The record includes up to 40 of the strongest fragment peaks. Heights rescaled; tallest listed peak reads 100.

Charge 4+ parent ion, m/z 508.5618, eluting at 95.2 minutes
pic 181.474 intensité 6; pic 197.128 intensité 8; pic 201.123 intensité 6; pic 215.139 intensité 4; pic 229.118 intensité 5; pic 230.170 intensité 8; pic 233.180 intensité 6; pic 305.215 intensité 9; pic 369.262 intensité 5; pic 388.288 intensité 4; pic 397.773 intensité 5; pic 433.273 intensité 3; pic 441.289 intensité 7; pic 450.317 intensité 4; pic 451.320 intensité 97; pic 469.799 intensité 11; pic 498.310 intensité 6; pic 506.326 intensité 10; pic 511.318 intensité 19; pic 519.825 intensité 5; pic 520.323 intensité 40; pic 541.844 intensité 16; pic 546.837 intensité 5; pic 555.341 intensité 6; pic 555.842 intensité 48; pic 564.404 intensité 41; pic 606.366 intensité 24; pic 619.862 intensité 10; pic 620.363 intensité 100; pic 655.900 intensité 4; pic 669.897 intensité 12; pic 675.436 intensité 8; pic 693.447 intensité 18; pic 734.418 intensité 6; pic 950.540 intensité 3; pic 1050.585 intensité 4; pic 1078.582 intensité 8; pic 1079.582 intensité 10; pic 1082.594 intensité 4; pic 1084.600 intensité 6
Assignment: (+304.21)-K(+304.21)GSGTAEVELK(+304.21) - near certain
Calculated mass: 2030.2193 Da | Mass error: -0.6 ppm | Matched intensity: 73% | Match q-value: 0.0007 | Measured neutral mass: 2030.218 Da | Specificity: one end was not made by the enzyme
Ions assigned:
pic 181.474 intensité 6 <unknown>; pic 197.128 intensité 8 <unknown>; pic 201.123 intensité 6 <int EV-CO>; pic 215.139 intensité 4 <unknown>; pic 229.118 intensité 5 <int EV>; pic 230.170 intensité 8 <unknown>; pic 233.180 intensité 6 <unknown>; pic 305.215 intensité 9 <intact tag>; pic 369.262 intensité 5 <b1 2+>; pic 388.288 intensité 4 <unknown>; pic 397.773 intensité 5 <b2 2+>; pic 433.273 intensité 3 <unknown>; pic 441.289 intensité 7 <b3 2+>; pic 450.317 intensité 4 <unknown>; pic 451.320 intensité 97 <y1>; pic 469.799 intensité 11 <b4 2+>; pic 498.310 intensité 6 <unknown>; pic 506.326 intensité 10 <unknown>; pic 511.318 intensité 19 <b5-H2O 2+>; pic 519.825 intensité 5 <unknown>; pic 520.323 intensité 40 <b5 2+>; pic 541.844 intensité 16 <unknown>; pic 546.837 intensité 5 <b6-H2O 2+>; pic 555.341 intensité 6 <unknown>; pic 555.842 intensité 48 <b6 2+>; pic 564.404 intensité 41 <y2>; pic 606.366 intensité 24 <unknown>; pic 619.862 intensité 10 <unknown>; pic 620.363 intensité 100 <b7 2+>; pic 655.900 intensité 4 <unknown>; pic 669.897 intensité 12 <b8 2+>; pic 675.436 intensité 8 <y3-H2O>; pic 693.447 intensité 18 <y3>; pic 734.418 intensité 6 <b9 2+>; pic 950.540 intensité 3 <unknown>; pic 1050.585 intensité 4 <unknown>; pic 1078.582 intensité 8 <unknown>; pic 1079.582 intensité 10 <unknown>; pic 1082.594 intensité 4 <unknown>; pic 1084.600 intensité 6 <unknown>

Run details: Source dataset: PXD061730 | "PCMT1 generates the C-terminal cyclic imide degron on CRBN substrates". The study covers Homo sapiens and Mus musculus. Experimental condition: run type: fraction series; material: hippocampus; tmt channels: wild type and Crbn knockout mice (4 each); fraction: 10. The protein sample was treated with trypsin for digestion. Recorded with HCD fragmentation (instrument: Orbitrap Eclipse).